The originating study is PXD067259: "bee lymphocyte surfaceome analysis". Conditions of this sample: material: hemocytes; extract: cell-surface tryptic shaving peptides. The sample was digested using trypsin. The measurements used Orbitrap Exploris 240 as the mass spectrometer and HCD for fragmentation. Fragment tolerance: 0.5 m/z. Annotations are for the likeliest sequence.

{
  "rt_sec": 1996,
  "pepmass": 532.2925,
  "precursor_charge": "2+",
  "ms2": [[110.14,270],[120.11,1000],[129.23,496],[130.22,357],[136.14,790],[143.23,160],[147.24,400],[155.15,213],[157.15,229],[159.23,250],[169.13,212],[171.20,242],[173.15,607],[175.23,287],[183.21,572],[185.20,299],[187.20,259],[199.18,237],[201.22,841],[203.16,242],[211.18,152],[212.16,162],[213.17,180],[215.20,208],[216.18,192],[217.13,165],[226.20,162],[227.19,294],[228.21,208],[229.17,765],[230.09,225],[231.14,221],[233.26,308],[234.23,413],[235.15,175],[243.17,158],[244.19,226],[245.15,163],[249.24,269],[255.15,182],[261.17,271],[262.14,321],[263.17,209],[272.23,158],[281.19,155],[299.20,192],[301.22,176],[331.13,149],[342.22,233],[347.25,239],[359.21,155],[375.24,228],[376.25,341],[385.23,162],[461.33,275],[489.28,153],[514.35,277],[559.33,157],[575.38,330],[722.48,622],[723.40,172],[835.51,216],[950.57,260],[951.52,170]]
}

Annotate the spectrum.
147.24: y_1 +K, 234.23: y_2 +S, 347.25: y_3 +L, 461.33: y_4 +N, 575.38: y_5 +N, 722.48: y_6 +F, 835.51: y_7 +I, 950.57: y_8 +D, 229.17: b_2 +LD, 342.22: b_3 +I, 489.28: b_4 +F, 129.23: y_1-H2O, 211.18: b_2-H2O, 201.22: a_2, 120.11: imm F, 723.40: y_6+i, 951.52: y_8+i

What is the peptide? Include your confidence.
LDIFNNLSK
Posterior probability: 0.99

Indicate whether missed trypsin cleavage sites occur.
Missed cleavages: none.

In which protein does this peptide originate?
Very long-chain specific acyl-CoA dehydrogenase, mitochondrial (LOC412025, A0A7M7GP99), residues 604 to 612.

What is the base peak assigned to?
m/z 120.11 is imm F: the immonium ion of phenylalanine.

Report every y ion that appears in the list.
y1, y2, y3, y4, y5, y6, y7 and y8.